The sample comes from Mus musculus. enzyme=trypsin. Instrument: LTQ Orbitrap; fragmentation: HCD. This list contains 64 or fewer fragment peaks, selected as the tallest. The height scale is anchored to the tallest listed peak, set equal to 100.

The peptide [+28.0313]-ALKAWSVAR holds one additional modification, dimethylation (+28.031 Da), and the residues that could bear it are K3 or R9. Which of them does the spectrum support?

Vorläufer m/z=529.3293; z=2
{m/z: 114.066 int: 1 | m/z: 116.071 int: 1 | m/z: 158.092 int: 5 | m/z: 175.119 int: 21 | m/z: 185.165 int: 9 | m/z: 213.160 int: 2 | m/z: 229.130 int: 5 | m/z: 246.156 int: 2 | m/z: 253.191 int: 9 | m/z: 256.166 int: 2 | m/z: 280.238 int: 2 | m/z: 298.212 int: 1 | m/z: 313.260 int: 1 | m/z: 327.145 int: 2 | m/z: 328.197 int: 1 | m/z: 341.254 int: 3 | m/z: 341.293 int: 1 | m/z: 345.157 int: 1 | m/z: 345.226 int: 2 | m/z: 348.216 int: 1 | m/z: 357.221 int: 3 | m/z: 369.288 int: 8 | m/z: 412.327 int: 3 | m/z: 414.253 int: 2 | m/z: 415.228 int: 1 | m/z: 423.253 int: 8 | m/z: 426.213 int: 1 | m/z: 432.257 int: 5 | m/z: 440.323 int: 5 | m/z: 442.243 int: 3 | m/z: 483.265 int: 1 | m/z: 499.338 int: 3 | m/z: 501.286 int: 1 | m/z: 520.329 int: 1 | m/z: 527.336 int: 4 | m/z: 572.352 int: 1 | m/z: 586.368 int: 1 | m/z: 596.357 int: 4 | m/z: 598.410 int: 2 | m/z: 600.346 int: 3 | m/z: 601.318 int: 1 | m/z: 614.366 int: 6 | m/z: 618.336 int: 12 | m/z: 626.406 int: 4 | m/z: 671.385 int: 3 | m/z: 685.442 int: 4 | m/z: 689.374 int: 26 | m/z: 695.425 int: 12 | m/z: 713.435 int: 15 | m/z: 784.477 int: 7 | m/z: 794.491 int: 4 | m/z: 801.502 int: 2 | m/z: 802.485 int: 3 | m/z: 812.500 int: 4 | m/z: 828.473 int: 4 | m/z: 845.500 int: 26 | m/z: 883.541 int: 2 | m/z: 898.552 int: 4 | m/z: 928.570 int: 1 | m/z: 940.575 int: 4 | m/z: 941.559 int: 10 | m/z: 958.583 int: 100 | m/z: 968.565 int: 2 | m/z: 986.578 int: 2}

y1+ at 175.119, y6+ at 689.374 and b6+ at 713.435 can be matched with the modification on K3, but not with it on R9. The position is K3, as in [+28.0313]-ALK[+28.0313]AWSVAR.

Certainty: 0.90
Labelled peaks: 158.092 is y1-NH3+, 175.119 is y1+, 185.165 is a2+, 213.160 is b2+, 229.130 is y2-NH3+, 246.156 is y2+, 327.145 is AWS-H2O internal, 328.197 is y3-NH3+, 341.254 is LK[+28.0313]A internal, 341.293 is a3+, 345.157 is AWS internal, 345.226 is y3+, 348.216 is b6-H2O++, 357.221 is b6++, 369.288 is b3+, 412.327 is a4+, 414.253 is K[+28.0313]AW internal, 415.228 is y4-NH3+, 423.253 is y7++, 432.257 is y4+, 440.323 is b4+, 501.286 is K[+28.0313]AWS internal, 520.329 is prec-H2O++, 527.336 is LK[+28.0313]AW internal, 598.410 is a5+, 618.336 is y5+, 626.406 is b5+, 685.442 is a6+, 689.374 is y6+, 695.425 is b6-H2O+, 713.435 is b6+, 794.491 is b7-H2O+, 812.500 is b7+, 828.473 is y7-NH3+, 845.500 is y7+, 883.541 is b8+, 940.575 is y8-H2O+, 941.559 is y8-NH3+, 958.583 is y8+